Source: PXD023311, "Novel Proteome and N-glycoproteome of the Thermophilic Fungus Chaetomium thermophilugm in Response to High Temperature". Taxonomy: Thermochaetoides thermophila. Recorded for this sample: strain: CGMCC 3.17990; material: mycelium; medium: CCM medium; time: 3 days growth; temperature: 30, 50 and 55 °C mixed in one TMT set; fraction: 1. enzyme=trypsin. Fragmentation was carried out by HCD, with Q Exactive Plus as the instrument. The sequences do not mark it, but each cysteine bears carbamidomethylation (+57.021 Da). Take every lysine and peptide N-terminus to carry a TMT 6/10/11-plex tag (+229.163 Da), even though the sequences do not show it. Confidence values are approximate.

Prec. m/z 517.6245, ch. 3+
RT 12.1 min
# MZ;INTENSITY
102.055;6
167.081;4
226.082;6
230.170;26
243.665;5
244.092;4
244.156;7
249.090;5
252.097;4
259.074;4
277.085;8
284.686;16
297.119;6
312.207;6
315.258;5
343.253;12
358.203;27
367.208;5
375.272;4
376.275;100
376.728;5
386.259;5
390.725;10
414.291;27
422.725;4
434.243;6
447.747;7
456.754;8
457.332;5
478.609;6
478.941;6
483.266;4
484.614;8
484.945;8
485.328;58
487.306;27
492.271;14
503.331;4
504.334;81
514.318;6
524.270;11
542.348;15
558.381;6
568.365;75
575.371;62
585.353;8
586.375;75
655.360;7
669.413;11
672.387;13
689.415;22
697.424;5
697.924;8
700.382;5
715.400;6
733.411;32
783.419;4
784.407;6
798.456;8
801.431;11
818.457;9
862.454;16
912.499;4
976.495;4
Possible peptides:
#1 IAATM[Oxidation]ENAQK | high, 99%
Modified residues: oxidation on M5
Calculated mass: 1549.8540 Da
Intensity explained: 75%
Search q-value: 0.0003
From protein: Maltose/maltodextrin-binding periplasmic protein (malE, P0AEX9)
Residues: 343-352
Taxon: Escherichia coli
Measured neutral mass: 1549.852 Da
Explained peaks: 102.055 (imm E) | 226.082 (int. EN-18) | 230.170 (intact tag) | 244.092 (int. EN) | 244.156 (y2-17(2+)) | 249.090 (int. TM[Oxidation]) | 259.074 (int. M[Oxidation]E-18) | 277.085 (int. M[Oxidation]E) | 315.258 (a1) | 343.253 (b1) | 376.275 (y1) | 414.291 (b2) | 457.332 (a3) | 485.328 (b3) | 487.306 (y2-17) | 504.334 (y2) | 558.381 (a4) | 568.365 (b4-18) | 575.371 (y3) | 586.375 (b4) | 669.413 (b5-64) | 672.387 (y4-17) | 689.415 (y4) | 715.400 (b5-18) | 733.411 (b5) | 798.456 (b6-64) | 801.431 (y5-17) | 818.457 (y5) | 862.454 (b6) | 912.499 (b7-64) | 976.495 (b7)